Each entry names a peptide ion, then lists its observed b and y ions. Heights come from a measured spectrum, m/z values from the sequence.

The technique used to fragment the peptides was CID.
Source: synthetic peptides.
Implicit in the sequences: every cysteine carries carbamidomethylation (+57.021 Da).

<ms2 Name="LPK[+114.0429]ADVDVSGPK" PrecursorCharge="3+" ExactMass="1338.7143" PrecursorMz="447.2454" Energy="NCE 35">
<mz_values>602.3144 388.2191 613.8224 427.2243 487.2875 369.7109 351.1951 639.3461 301.1870 476.7585 320.1767 565.2960 738.4145 853.4414 408.7085 701.3828 520.2745 244.1656 524.3191 211.1441 262.6632 453.2820 816.4098 548.7853 597.3117</mz_values>
<intensity_values>100 72 68 51 47 39 32 29 28 18 16 15 13 13 10 10 9 8 6 3 3 3 2 1 1</intensity_values>
<ann>"y6" "y4" "y11++" "b7++" "y5" "b6++" "y7++" "b5" "y3" "b8++" "b5++" "y10++" "b6" "b7" "y8++" "y7" "b9++" "y2" "b4" "b2" "b4++" "b3" "y8" "b10++" "b11++"</ann>
</ms2>

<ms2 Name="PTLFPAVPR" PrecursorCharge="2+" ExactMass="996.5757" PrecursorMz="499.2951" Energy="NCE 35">
<mz_values>539.3300 686.3984 459.2602 799.4825 312.1918 199.1077 272.1717 442.2773 900.5302 726.4185 270.1686 343.7029 371.2401 556.3130 627.3501</mz_values>
<intensity_values>100 31 27 24 12 8 6 5 5 4 3 2 2 1 1</intensity_values>
<ann>"y5" "y6" "b4" "y7" "b3" "b2" "y2" "y4" "y8" "b7" "y5++" "y6++" "y3" "b5" "b6"</ann>
</ms2>

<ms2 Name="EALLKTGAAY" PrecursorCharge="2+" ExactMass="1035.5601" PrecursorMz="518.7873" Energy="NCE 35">
<mz_values>610.3195 182.0812 427.2551 482.2245 723.4036 381.1768 418.7475 855.4935 428.2504 253.1183 836.4876 314.1711 201.0870 784.4564 324.1554 555.3501 656.3978 362.2054 454.2660 713.4192 392.7318</mz_values>
<intensity_values>100 56 50 45 34 33 30 28 25 20 14 11 9 4 3 3 3 2 2 2 1</intensity_values>
<ann>"y6" "y1" "b4" "y5" "y7" "y4" "y8++" "b9" "b9++" "y2" "y8" "b3" "b2" "b8" "y3" "b5" "b6" "y7++" "y9++" "b7" "b8++"</ann>
</ms2>

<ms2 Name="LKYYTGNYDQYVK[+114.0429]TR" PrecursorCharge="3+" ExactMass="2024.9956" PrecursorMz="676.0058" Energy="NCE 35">
<mz_values>892.9155 617.3729 518.3045 780.4363 729.8522 875.9254 568.3130 276.1666 623.7906 705.3223 811.3839 908.4948 1118.5153 559.7613 242.1863 650.8177 309.1901 390.7218 926.4492 405.2496 454.7511 512.2645 840.4250 1003.4883 1023.5218 1246.5739 593.7962 669.3607 754.8564 1409.6372 502.2478 726.3821 956.9630 1186.5851 1508.7056</mz_values>
<intensity_values>100 70 67 39 21 18 15 14 12 12 12 12 12 11 9 9 7 7 7 6 6 6 6 5 5 5 4 4 3 3 2 2 1 1 1</intensity_values>
<ann>"y13++" "y4" "y3" "y5" "y11++" "b13++" "b4" "y2" "b10++" "b11++" "y12++" "y6" "b9" "b9++" "b2" "y9++" "y4++" "y5++" "b14++" "b3" "y6++" "y7++" "b7" "b8" "y7" "b10" "y8++" "b5" "b12++" "b11" "b8++" "b6" "y14++" "y8" "b12"</ann>
</ms2>

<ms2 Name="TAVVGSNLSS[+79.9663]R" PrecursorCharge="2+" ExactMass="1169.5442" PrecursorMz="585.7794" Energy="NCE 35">
<mz_values>800.3298 499.7370 899.3983 272.1605 371.2289 743.3083 542.2334 742.4094 429.1494 450.2028 656.2763 998.4667 400.6685 428.2504 173.0921 515.2824 535.2555 342.1173 829.4414 629.3253 996.4398 328.6418 175.1190</mz_values>
<intensity_values>100 76 72 45 32 28 17 17 15 15 12 10 9 9 8 7 7 5 5 4 3 2 1</intensity_values>
<ann>"y7" "y9++" "y8" "b3" "b4" "y6" "y4" "b8" "y3" "y8++" "y5" "y9" "y7++" "b5" "b2" "b6" "y10++" "y2" "b9" "b7" "b10" "y5++" "y1"</ann>
</ms2>